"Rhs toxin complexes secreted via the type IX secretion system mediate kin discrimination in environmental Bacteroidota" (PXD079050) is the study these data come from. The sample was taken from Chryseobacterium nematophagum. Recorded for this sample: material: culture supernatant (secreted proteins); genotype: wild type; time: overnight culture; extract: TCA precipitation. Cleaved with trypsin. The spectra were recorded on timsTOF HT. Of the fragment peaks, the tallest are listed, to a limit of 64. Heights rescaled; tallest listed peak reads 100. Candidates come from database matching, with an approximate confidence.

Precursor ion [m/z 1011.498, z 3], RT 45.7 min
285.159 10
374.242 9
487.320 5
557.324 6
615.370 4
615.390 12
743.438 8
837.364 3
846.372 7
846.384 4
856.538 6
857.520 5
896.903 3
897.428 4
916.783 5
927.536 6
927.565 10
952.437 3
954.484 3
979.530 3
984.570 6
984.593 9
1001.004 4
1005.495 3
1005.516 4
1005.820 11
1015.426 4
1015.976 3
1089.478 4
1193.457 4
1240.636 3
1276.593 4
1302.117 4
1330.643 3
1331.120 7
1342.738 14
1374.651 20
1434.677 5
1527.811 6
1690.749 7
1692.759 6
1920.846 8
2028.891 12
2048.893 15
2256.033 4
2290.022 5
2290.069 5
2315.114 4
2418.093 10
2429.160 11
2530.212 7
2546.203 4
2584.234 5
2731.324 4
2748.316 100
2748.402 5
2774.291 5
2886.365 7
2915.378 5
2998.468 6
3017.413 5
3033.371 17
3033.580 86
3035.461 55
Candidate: NGIFATNEWKN(deam)DNGQTEQGALQQLNIK (confidence 45%); or NGIFATNEWKNDN(deam)GQTEQGALQQLNIK (confidence 30%); or NGIFATN(deam)EWKNDNGQTEQGALQQLNIK (confidence 15%)
Neutral mass: 3031.472 Da
Annotated peaks, taking the likeliest candidate: 2748.316 = y24, 1374.651 = y24(2+), 2048.893 = b18, 1342.738 = y12, 615.390 = y5, 2429.160 = y21, 1005.820 = prec-NH3(3+), 2418.093 = b22, 285.159 = b3, 927.565 = y8, 374.242 = y3, 984.593 = y9, 1920.846 = b17, 743.438 = y6, 1690.749 = b15, 2530.212 = y22, 2886.365 = b26, 1527.811 = y14, 856.538 = y7, 2290.022 = b21, 487.320 = y4, 1434.677 = b26-H2O(2+), 2584.234 = y23-NH3, 916.783 = y24(3+), 2315.114 = y20, 1276.593 = b11, 2731.324 = y24-NH3, 2546.203 = b23, 837.364 = b15-NH3(2+), 1005.495 = prec-H2O(3+)